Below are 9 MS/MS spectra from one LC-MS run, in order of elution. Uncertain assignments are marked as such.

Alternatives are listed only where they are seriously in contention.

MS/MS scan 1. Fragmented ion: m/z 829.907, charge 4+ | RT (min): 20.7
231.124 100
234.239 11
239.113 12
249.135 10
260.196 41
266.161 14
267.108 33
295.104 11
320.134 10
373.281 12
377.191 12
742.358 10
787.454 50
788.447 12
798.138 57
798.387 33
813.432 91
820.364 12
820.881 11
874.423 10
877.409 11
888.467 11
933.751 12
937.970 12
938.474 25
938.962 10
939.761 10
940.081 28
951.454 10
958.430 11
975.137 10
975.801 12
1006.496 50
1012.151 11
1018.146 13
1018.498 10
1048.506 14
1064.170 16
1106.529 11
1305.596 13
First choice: KHEAFETDFTVHKDRVNDVC[+57.0215]TNGQDLIK [90%]
Ion assignments: b2-NH3 (249.135) | y2 (260.196) | b2 (266.161) | y3 (373.281) | b3-H2O (377.191) | b6 (742.358) | y8 (888.467) | y16++ (937.970) | y16++ iso1 (938.474) | b8 (958.430) | y17++ (1006.496) | y9 (1048.506) | b11 (1305.596)

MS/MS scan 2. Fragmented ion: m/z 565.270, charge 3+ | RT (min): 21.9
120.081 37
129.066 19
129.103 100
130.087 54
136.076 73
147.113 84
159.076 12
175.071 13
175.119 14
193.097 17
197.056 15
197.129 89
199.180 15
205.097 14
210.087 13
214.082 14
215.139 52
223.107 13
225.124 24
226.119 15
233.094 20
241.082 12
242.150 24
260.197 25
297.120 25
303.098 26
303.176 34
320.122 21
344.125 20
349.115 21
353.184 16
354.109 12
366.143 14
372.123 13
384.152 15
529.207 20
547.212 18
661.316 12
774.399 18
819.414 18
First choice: ELQEMDKDDESLIK as its M+1 isotope [60%]
Ion assignments: y1-H2O (129.103) | y1-NH3 (130.087) | y1 (147.113) | a2 (215.139) | b2-H2O (225.124) | y2 (260.197) | b3-H2O (353.184) | y7 (819.414)

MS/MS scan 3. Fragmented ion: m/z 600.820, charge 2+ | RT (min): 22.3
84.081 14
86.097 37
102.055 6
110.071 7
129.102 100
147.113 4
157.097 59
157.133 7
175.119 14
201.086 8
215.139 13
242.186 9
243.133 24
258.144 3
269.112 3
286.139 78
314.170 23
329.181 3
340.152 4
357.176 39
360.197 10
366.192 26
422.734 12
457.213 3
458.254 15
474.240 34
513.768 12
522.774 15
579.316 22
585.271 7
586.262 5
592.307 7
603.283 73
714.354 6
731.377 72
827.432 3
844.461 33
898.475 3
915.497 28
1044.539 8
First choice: [+43.0058]-LEALKENGGAR [99%]
Ion assignments: immonium K-NH3 (84.081) | immonium L/I (86.097) | immonium E (102.055) | a1 (129.102) | b1 (157.097) | y1 (175.119) | int. EA (201.086) | int. LK (242.186) | a2 (258.144) | b2 (286.139) | int. EAL (314.170) | a3 (329.181) | b3 (357.176) | y4 (360.197) | y7++ (366.192) | y8++ (422.734) | y5-NH3 (457.213) | y9++ (458.254) | y5 (474.240) | b10++ (513.768) | y10++ (522.774) | y6-H2O (585.271) | y6-NH3 (586.262) | precursor-NH3++ (592.307) | y6 (603.283) | y7-NH3 (714.354) | y7 (731.377) | y8-NH3 (827.432) | y8 (844.461) | y9 (915.497) | y10 (1044.539)

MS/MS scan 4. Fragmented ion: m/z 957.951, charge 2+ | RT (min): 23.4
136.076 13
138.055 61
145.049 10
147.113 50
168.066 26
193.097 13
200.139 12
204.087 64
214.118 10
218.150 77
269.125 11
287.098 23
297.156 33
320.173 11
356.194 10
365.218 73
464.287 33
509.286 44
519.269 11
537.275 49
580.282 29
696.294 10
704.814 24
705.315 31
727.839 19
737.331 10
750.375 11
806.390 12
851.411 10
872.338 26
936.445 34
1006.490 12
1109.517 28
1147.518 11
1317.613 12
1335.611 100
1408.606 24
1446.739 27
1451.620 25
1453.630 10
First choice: [+43.0058]-LGTQHPESNSAGNDVFAK [90%]
Ion assignments: y1 (147.113) | y2-H2O (200.139) | b2 (214.118) | y2 (218.150) | int. GND (287.098) | b3-H2O (297.156) | y3 (365.218) | y4 (464.287) | b5 (580.282) | y14-H2O++ (727.839) | y7 (750.375) | b7 (806.390) | y11 (1109.517) | b11-H2O (1147.518) | y13-H2O (1317.613) | y13 (1335.611) | b14 (1451.620)

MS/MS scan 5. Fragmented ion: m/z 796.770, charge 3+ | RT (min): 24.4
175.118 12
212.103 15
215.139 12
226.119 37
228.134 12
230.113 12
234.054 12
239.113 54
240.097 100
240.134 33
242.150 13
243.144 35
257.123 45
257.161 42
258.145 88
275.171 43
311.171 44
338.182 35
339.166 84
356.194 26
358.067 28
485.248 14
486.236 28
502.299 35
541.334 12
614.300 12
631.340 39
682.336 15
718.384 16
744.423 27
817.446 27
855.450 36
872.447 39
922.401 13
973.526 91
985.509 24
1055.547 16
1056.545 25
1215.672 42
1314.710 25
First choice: QQVFEKELAVNKTQLENIQK as its M+1 isotope [90%]
Ion assignments: int. TQ-H2O (212.103) | int. QV (228.134) | int. TQ (230.113) | b2-H2O (239.113) | b2-NH3 (240.097) | int. QL (242.150) | y4-NH3++ (243.144) | b2 (257.123) | y2-H2O (257.161) | y2-NH3 (258.145) | y2 (275.171) | b3-H2O (338.182) | b3-NH3 (339.166) | b3 (356.194) | b4-H2O (485.248) | b4-NH3 (486.236) | y4 (502.299) | b5-H2O (614.300) | y5 (631.340) | y6 (744.423) | y7-NH3 (855.450) | y8 (973.526) | b8-NH3 (985.509) | b9-H2O (1055.547) | b9-NH3 (1056.545) | y10 (1215.672)

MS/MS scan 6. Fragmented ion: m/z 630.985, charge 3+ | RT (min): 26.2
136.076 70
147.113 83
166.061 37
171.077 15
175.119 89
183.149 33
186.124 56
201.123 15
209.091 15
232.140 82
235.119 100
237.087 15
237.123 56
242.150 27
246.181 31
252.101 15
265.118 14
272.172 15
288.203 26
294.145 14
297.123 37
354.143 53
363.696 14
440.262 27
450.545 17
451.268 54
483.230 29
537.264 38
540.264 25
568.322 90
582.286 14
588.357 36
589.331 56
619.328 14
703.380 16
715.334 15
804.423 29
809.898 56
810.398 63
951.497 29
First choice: SGKPPINDMFTDLKDGR [90%]
Ion assignments: y1 (175.119) | y2 (232.140) | int. PPIND (537.264) | y5 (588.357) | y6 (703.380) | y7 (804.423) | y14++ (809.898) | y14++ iso1 (810.398) | y8 (951.497)

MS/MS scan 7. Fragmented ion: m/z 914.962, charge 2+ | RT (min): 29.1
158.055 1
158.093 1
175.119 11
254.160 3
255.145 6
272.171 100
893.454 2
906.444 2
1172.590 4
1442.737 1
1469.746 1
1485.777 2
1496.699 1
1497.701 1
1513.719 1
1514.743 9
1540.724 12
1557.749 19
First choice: [+43.0058]-NIDRTELQTITNDPR [90%]
Ion assignments: b1 (158.055) | y1-NH3 (158.093) | y1 (175.119) | y2-H2O (254.160) | y2-NH3 (255.145) | y2 (272.171) | precursor-NH3++ (906.444) | b13-NH3 (1540.724) | b13 (1557.749)

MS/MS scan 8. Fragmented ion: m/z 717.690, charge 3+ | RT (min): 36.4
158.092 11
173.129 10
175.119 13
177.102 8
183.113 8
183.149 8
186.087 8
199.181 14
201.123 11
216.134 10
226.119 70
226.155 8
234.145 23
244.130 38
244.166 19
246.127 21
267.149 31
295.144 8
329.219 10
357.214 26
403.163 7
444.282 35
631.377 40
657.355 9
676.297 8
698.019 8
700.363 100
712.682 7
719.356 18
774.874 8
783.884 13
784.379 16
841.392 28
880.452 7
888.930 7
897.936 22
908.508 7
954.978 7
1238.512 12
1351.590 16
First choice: [+43.0058]-SLIIDEGEDDLGRGGHPLSK [90%]
Ion assignments: int. LS-CO (173.129) | int. LS-H2O (183.113) | int. LS (201.123) | a2 (216.134) | b2-H2O (226.119) | y2 (234.145) | b2 (244.130) | a3 (329.219) | b3 (357.214) | y4 (444.282) | y14++ (719.356) | y15-H2O++ (774.874) | y15++ (783.884) | y15++ iso1 (784.379) | y16++ (841.392) | y17-H2O++ (888.930) | y17++ (897.936) | y9 (908.508)

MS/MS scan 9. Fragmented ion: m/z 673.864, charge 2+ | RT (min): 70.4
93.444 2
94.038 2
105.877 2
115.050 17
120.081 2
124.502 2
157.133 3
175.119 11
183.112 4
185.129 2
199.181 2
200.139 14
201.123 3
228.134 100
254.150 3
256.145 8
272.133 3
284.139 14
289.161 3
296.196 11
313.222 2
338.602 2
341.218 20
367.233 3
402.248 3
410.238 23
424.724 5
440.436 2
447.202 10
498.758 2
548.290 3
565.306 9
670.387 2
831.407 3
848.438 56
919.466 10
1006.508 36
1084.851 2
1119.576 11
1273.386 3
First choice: [+43.0058]-ALLSAPWYLNR [99%]
Ion assignments: b1 (115.050) | y1 (175.119) | int. LS-H2O (183.112) | a2 (200.139) | int. LS (201.123) | b2 (228.134) | int. PW-CO (256.145) | y2-NH3 (272.133) | int. PW (284.139) | y2 (289.161) | a3 (313.222) | b3 (341.218) | y3 (402.248) | b4-H2O (410.238) | y6++ (424.724) | int. PWY (447.202) | y4 (565.306) | y6-NH3 (831.407) | y6 (848.438) | y7 (919.466) | y8 (1006.508)

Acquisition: The analysed material came from Homo sapiens. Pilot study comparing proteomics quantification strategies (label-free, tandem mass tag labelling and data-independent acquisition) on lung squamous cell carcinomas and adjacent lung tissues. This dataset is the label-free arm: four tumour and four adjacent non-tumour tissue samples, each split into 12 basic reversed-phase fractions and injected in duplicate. Sample conditions: material: lung tissue; clinical group: adjacent non-tumor lung; method: label-free LC-MS/MS, Q Exactive, basic reversed-phase fractionation; fraction: bRPLC fraction 06. The sample was digested using trypsin. These are HCD spectra.